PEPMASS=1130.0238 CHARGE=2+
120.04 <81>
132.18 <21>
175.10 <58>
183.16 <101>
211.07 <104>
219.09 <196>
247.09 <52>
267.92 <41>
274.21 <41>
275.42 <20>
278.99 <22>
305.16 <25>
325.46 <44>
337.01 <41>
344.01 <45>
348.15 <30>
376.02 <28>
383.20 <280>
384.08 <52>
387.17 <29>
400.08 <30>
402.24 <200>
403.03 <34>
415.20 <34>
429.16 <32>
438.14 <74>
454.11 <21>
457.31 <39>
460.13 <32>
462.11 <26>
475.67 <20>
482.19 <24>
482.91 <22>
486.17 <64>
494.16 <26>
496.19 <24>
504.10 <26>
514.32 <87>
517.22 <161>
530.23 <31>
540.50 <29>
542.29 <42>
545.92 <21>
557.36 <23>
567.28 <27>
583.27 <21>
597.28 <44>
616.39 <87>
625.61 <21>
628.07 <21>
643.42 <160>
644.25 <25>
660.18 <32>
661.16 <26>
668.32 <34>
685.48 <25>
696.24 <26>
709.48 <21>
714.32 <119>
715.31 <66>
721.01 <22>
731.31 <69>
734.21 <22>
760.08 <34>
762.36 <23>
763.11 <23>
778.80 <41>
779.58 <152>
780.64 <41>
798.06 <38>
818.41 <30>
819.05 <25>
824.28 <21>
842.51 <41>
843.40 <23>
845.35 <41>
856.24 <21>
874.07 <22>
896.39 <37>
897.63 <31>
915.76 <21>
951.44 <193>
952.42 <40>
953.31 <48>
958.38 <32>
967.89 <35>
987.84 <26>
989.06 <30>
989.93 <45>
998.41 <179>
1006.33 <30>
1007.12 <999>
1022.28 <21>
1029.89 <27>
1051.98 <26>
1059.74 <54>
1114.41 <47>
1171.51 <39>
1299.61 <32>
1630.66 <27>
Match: FVPLGDMEAQGYGDYVDQVR (99%)
Error: +0.7 ppm
Cleavages seen: 15 of 19
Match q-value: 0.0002
Protein: Peptide methionine sulfoxide reductase MsrB (msrB, A0ABU5LR71)
Residues: 133-152
Neutral mass: 2258.033 Da
Residues the ladder does not order: F1-V2, M7-A9, G13-D14
Fragment annotation: 175.10 is y1+, 274.21 is y2+, 402.24 is y3+, 517.22 is y4+, 616.39 is y5+, 779.58 is y6+, 951.44 is y8+, 1114.41 is y9+, 1171.51 is y10+, 1299.61 is y11+, 1630.66 is y14+, 958.38 is y17++, 1007.12 is y18++, 247.09 is b2+, 457.31 is b4+, 514.32 is b5+, 762.36 is y6-NH3+, 496.19 is b5-H2O+, 219.09 is a2+, 998.41 is y18-H2O++ or y18-NH3++, 780.64 is y6+ 13C, 952.42 is y8+ 13C

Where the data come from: The study's record names Rhizobium sp. Leaf68 and Sphingomonas sp. Leaf257. The peptides result from digestion with trypsin. MS instrument: Orbitrap Fusion | fragmentation: HCD. Fragment masses are of low resolution, good to about 0.5 m/z.